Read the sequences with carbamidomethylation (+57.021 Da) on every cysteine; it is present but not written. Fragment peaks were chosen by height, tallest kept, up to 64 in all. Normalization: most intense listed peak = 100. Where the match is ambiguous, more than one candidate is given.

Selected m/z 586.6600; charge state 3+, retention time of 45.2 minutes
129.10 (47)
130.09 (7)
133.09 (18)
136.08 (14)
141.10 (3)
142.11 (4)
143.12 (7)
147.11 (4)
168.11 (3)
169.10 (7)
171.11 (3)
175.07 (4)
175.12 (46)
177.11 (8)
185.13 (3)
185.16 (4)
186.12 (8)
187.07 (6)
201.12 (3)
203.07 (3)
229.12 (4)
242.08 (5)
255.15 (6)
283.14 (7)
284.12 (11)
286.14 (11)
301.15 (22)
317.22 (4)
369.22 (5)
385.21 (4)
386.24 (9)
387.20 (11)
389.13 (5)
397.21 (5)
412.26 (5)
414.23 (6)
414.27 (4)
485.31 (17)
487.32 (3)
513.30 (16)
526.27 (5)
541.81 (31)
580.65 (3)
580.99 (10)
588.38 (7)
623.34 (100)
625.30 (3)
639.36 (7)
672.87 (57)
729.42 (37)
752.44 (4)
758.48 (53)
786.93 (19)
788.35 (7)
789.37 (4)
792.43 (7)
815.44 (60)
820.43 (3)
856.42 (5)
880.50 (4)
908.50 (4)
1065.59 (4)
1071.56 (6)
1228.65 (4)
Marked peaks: 175.12 [y1 +R], 387.20 [y3 +PD], 541.81 [y10++], 623.34 [y11++ +Y], 672.87 [y12++ +V], 729.42 [y13++ +L], 786.93 [y14++ +D], 815.44 [y15++ +G], 186.12 [b2 +KG], 301.15 [b3 +D], 513.30 [b5 +LV], 792.43 [b15++], 526.27 [y4-NH3], 639.36 [y5-NH3], 752.44 [y6-NH3], 880.50 [y7-NH3], 1065.59 [y10-NH3], 1228.65 [y11-NH3], 168.11 [b2-H2O], 169.10 [b2-NH3], 283.14 [b3-H2O], 284.12 [b3-NH3], 397.21 [b4-NH3], 485.31 [a5], 580.65 [precursor-H2O+++], 580.99 [precursor-NH3+++], 201.12 [int. DL-CO], 229.12 [int. DL], 286.14 [int. GDL], 385.21 [int. GDLV], 136.08 [immonium Y]
Ranked matches:
#1 KGDLVYGGAQIIRPDR	99%
Formula: C77H128N24O23; Monoisotopic mass: 1756.9584 Da; Explained intensity: 67%; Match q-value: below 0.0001; Protein: Nucleotidyl transferase (Pden_2796, A1B5T6); Protein positions: 157-172; Species: Paracoccus denitrificans; Observed mass: 1756.958 Da; Residues whose order the peaks leave open: G7-R13, P14-D15

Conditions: The analysed material came from Paracoccus denitrificans PD1222. Recorded for this sample: strain: PD1222; material: cells; time: mid-exponential phase; extract: SDS lysate, tryptic peptides (SP3). The proteins were cleaved with trypsin. Which instrument? Q Exactive.